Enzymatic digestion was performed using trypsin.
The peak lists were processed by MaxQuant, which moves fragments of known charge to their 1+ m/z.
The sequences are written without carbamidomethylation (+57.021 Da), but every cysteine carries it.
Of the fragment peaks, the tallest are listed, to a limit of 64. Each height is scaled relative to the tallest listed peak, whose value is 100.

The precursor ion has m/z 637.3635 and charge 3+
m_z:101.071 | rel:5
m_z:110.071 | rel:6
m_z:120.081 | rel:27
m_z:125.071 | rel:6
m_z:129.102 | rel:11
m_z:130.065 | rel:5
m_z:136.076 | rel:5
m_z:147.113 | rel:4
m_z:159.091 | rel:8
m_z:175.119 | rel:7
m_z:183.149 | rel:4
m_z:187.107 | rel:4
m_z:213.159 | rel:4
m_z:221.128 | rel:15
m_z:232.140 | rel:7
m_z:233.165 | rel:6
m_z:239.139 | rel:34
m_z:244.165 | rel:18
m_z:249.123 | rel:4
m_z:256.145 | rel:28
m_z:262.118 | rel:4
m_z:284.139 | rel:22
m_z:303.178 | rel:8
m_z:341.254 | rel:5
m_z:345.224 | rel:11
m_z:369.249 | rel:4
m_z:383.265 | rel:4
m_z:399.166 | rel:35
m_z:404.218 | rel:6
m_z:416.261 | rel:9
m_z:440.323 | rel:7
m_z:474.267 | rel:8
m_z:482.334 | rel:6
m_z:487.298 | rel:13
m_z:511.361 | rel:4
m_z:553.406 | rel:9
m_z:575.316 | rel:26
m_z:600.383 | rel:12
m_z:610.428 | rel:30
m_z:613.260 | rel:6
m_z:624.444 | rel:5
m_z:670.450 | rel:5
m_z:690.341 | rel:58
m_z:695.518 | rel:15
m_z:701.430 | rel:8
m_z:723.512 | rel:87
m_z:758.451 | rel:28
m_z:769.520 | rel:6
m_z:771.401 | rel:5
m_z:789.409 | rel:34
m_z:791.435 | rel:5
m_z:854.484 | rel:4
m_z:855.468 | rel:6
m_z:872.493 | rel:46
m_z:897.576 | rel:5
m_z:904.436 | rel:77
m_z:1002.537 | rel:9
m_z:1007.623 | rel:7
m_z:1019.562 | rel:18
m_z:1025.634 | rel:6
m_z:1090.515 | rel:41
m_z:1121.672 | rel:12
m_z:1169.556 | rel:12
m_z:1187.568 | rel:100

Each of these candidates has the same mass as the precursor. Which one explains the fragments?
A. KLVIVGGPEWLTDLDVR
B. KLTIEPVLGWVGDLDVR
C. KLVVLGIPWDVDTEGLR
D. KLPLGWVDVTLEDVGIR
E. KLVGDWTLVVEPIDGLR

Answer: C

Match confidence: 99%
Marked peaks: W immonium at 159.09, y1 at 175.12, int. LV at 213.16, int. PW-CO at 256.15, int. PW at 284.14, b3 at 341.25, y3 at 345.22, int. VVLG at 369.25, int. VLGI at 383.27, int. PWD at 399.17, b4 at 440.32, y4 at 474.27, b5 at 553.41, y5 at 575.32, b6 at 610.43, int. PWDVD at 613.26, y6 at 690.34, a7 at 695.52, b7 at 723.51, y7-H2O at 771.40, y7 at 789.41, y8 at 904.44, y9 at 1090.52, b10 at 1121.67, y10-H2O at 1169.56, y10 at 1187.57